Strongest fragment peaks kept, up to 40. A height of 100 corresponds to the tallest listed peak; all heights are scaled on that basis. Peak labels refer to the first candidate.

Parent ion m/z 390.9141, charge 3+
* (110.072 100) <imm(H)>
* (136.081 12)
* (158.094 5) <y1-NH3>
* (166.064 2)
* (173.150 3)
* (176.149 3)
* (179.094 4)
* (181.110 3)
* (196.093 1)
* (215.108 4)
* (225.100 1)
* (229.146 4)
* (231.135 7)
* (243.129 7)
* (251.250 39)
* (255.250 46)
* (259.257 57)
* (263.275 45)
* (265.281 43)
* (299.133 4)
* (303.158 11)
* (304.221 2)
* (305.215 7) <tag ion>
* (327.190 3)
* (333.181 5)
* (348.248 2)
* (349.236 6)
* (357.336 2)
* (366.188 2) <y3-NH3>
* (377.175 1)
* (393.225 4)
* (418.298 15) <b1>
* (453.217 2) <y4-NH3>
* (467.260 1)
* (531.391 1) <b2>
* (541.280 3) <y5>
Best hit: [+304.2071]-LLVASHAR
Match confidence: 0.90
Competing matches: none in contention
Mods: a TMTpro tag on the N-terminus
Chemical formula: C46[13C]7H92N14[15N]2O13
Share of listed intensity explained: 30%
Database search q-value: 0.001

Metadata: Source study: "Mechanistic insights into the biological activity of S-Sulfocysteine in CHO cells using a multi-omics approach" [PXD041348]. organism=Cricetulus griseus. Experimental condition: run type: fraction series; strain: CHO-K1 GS; material: cells; extract: tryptic peptides, high pH reversed-phase fraction; fraction: fraction 4. The digesting enzyme was trypsin. Mass spectrometer used: timsTOF Pro.